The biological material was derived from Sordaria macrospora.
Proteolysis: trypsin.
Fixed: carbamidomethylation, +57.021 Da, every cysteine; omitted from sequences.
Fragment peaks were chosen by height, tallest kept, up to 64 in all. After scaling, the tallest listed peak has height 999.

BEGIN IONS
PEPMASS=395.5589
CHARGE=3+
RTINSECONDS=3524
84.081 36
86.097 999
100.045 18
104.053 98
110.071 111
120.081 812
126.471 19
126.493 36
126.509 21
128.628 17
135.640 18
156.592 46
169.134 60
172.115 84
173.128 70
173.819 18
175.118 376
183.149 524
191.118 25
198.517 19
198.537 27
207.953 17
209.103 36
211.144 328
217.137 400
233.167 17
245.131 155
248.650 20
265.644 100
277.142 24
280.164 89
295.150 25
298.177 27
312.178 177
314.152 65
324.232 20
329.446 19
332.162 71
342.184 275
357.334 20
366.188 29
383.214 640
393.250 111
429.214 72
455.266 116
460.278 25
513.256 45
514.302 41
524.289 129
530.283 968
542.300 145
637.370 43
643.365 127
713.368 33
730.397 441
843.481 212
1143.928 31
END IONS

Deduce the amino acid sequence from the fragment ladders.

Precursor m/z 395.5589, charge 3+, neutral mass 1183.655 Da.

y series, reading in from the C-terminus, initial value water plus a proton (19.018):
y1 175.118: +156.100 = R
y2 312.178: +137.060 = H
y3 383.214: +71.036 = A
y4 530.283: +147.069 = F
y5 643.365: +113.082 = L/I
y6 730.397: +87.032 = S
y7 843.481: +113.084 = L/I
From the final y ion to the full peptide (MH+): 341.18 = a gap of unknown composition

b ions read from the N-terminal end; the starting point is a proton (1.007):
b2 211.144: +210.137 = a gap that could be L/I + P
b3 342.184: +131.040 = M
b4 455.266: +113.082 = L/I
b5 542.300: +87.034 = S

Reading, N- to C-terminus: (210.137 Da)MLSLFAHR (unresolved stretches are given as masses). I and L are not distinguished.

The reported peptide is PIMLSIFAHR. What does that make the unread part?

210.137 = PI (calculated 210.137)
The whole peptide comes to 1183.654 Da, against 1183.655 measured.

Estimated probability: 99%
Marked peaks: immonium L/I (86.097), immonium M (104.053), immonium H (110.071), immonium F (120.081), y2²⁺ (156.592), y1 (175.118), a2 (183.149), internal AH (209.103), b2 (211.144), internal IM-CO (217.137), internal IM (245.131), y4²⁺ (265.644), y2-NH3 (295.150), y2 (312.178), internal MLS-H2O (314.152), internal MLS (332.162), b3 (342.184), y3-NH3 (366.188), y3 (383.214), b4 (455.266), y4-NH3 (513.256), a5 (514.302), b5-H2O (524.289), y4 (530.283), b5 (542.300), b6-H2O (637.370), y5 (643.365), y6-NH3 (713.368), y6 (730.397), y7 (843.481)